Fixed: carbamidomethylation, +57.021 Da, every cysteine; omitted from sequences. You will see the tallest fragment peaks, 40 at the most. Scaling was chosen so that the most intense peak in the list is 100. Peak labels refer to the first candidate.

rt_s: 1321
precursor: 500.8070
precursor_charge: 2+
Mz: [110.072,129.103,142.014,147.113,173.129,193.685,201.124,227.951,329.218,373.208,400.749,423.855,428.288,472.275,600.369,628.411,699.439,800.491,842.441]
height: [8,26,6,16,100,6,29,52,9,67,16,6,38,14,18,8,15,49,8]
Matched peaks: 147.113: y1, 373.208: y3, 472.275: y4, 600.369: y5, 699.439: y6, 800.491: y7, 400.749: y7++, 201.124: b2, 628.411: b6, 129.103: y1-H2O, 173.129: a2, 329.218: internal TVK, 428.288: internal VTVK
Peptide matches:
1. TVTVKVPQ[Deamidated]K: 0.98
Modifications: deamidation on Q8 | Elemental formula: C45H81N11O14 | Calculated mass: 999.5964 Da | Error: +3.0 ppm | Intensity explained: 82% | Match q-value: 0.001 | Neutral mass: 999.599 Da | Residues whose order the peaks leave open: T1-V2, P7-Q8

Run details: The study covers Mus musculus and Heterocephalus glaber. Conditions of this sample: extract: in-gel tryptic digest. Digestion enzyme: trypsin. Measured on Orbitrap Exploris 480 (HCD).